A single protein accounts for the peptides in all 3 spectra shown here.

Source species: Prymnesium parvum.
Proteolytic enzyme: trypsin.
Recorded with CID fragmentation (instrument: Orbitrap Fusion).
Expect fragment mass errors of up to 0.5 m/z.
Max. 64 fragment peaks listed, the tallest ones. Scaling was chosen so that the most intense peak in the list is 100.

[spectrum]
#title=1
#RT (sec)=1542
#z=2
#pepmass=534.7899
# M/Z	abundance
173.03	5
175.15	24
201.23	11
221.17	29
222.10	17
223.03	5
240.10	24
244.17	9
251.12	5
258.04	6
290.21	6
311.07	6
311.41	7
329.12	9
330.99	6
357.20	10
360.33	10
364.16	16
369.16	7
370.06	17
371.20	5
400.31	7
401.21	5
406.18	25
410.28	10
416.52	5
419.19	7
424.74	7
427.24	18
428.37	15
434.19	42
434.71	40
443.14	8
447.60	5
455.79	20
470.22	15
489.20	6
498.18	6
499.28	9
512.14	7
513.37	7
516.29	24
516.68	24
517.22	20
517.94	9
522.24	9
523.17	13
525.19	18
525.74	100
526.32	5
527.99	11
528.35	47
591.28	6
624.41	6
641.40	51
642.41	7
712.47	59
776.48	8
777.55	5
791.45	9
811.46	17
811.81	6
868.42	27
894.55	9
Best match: GTVVAITHDR
Est. probability: 0.99
Assignments:
  175.15 y1
  240.10 b3-H2O
  290.21 y2
  357.20 b4
  400.31 a5
  406.18 y7^2
  410.28 b5-H2O
  427.24 y3
  455.79 y8^2
  513.37 a6
  525.74 prec-H2O^2
  528.35 y4
  641.40 y5
  642.41 b7
  712.47 y6
  811.46 y7
  894.55 b9

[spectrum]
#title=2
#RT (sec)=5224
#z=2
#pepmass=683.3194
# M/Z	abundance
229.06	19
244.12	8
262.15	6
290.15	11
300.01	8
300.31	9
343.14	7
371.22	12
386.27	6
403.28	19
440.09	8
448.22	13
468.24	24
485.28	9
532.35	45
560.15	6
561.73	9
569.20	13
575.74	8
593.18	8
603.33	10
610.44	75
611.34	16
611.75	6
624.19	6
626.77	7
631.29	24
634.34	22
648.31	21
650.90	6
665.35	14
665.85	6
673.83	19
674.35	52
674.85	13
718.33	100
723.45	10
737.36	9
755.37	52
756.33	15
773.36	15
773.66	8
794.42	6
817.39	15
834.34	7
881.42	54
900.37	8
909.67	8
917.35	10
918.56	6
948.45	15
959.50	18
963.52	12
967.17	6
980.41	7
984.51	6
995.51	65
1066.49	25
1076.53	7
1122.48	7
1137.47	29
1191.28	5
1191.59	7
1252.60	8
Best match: IDAANYWELDR
Est. probability: 0.99
Assignments:
  229.06 b2
  290.15 y2
  343.14 a4
  371.22 b4
  386.27 y3-NH3
  403.28 y3
  468.24 b5-NH3
  485.28 b5
  532.35 y4
  569.20 y9^2
  626.77 y10^2
  631.29 b6-NH3
  648.31 b6
  674.35 prec-H2O^2
  718.33 y5
  817.39 b7-NH3
  834.34 b7
  881.42 y6
  963.52 b8
  995.51 y7
  1066.49 y8
  1076.53 b9
  1137.47 y9
  1191.59 b10
  1252.60 y10

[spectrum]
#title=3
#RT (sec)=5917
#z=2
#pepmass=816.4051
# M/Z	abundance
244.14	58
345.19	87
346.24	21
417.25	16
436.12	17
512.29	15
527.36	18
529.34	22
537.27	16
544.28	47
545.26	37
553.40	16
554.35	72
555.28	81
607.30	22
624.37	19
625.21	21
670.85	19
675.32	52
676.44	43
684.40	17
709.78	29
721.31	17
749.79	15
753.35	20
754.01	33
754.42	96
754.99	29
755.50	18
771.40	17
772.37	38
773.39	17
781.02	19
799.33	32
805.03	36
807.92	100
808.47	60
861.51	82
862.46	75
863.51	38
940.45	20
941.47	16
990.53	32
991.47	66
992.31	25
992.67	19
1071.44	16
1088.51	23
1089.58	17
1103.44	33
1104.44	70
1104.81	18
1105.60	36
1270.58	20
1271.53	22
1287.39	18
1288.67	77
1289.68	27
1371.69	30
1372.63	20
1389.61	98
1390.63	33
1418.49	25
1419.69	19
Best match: TLANELEWMQATPK
Est. probability: 0.99
Assignments:
  244.14 y2
  345.19 y3
  512.29 b5-NH3
  529.34 b5
  544.28 y5
  624.37 b6-H2O
  625.21 b6-NH3
  675.32 y6
  709.78 y12^2
  753.35 b7-H2O
  771.40 b7
  861.51 y7
  940.45 b8-NH3
  990.53 y8
  1071.44 b9-NH3
  1088.51 b9
  1089.58 b9 isotope
  1103.44 y9
  1270.58 b11-NH3
  1371.69 b12-NH3
  1372.63 b12-NH3 isotope

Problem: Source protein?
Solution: ABC transporter domain-containing protein (AB1Y20_018823, A0AB34JPB3).

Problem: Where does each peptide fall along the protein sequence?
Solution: IDAANYWELDR (216-226), GTVVAITHDR (294-303), TLANELEWMQATPK (352-365).

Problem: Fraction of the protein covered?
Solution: 35 of 640 residues, which is 5%.